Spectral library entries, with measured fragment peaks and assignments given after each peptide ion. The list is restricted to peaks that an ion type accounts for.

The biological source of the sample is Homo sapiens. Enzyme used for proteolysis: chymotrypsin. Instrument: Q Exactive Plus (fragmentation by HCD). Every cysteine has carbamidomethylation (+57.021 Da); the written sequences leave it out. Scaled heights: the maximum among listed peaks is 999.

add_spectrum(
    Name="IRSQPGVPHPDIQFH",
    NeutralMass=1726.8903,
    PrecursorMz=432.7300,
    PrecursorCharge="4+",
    peaks=[
    (101.071,150,"Q immonium"),
    (110.071,694,"H immonium"),
    (120.081,425,"F immonium"),
    (156.076,627,"y1"),
    (253.165,266,"b2-NH3"),
    (270.192,156,"b2"),
    (303.145,266,"y2"),
    (357.223,151,"b3"),
    (378.687,138,"y6^2+"),
    (414.176,93,"y3-NH3"),
    (415.211,101,"y11^3+"),
    (415.546,115,"y11^3+ isotope"),
    (447.214,208,"y7^2+"),
    (454.230,173,"int. PDIQ"),
    (457.288,227,"a4"),
    (485.282,654,"b4"),
    (495.743,365,"y8^2+"),
    (544.286,163,"y4"),
    (601.293,186,"int. PDIQF"),
    (622.328,553,"b6-NH3"),
    (639.358,249,"b6"),
    (649.351,90,"b12^2+"),
    (659.313,93,"y5"),
    (756.365,999,"y6")
]
)
Reliability: confident